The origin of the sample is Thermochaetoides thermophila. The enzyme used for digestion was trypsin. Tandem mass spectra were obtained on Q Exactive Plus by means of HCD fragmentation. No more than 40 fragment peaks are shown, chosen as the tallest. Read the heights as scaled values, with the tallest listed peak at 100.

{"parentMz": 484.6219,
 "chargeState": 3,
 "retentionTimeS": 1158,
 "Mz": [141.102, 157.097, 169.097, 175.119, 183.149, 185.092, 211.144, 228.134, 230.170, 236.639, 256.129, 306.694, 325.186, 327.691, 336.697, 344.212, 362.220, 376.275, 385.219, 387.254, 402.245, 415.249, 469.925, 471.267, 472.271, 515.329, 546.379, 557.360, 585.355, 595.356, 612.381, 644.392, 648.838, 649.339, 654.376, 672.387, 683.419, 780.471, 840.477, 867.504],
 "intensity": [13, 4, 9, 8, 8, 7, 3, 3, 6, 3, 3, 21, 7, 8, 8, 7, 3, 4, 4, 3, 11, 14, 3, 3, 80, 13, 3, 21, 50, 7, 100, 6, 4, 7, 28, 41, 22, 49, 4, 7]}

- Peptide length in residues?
  The peptide is 12 residues long.

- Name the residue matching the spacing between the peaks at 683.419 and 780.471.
  Gap of 97.052 observed, consistent with residue mass 97.053 for proline (P).

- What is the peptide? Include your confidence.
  {"[TMT6plex]-NAGISPAPINLR": 0.99}

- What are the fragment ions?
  {"175.119": "y1 +R", "402.245": "y3 +NL", "515.329": "y4 +I", "612.381": "y5 +P", "306.694": "y5²⁺", "683.419": "y6 +A", "780.471": "y7 +P", "867.504": "y8 +S", "344.212": "b1 +[TMT6plex]-N", "415.249": "b2 +A", "472.271": "b3 +G", "585.355": "b4 +I", "672.387": "b5 +S", "840.477": "b7 +PA", "385.219": "y3-NH3", "595.356": "y5-NH3", "654.376": "b5-H2O", "387.254": "a2", "557.360": "a4", "644.392": "a5", "141.102": "int(PA-CO)", "157.097": "int(SP-CO)", "169.097": "int(PA)", "183.149": "int(PI-CO)", "185.092": "int(SP)", "211.144": "int(PI)", "228.134": "int(IN)", "256.129": "int(SPA)", "325.186": "int(PIN)", "230.170": "cleaved tag"}

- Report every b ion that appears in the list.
  b1, b2, b3, b4, b5 and b7.

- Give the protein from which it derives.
  Vacuolar protein sorting-associated protein 1 (CTHT_0061810, G0SFF0, Chaetomium thermophilum), residues 146 to 157.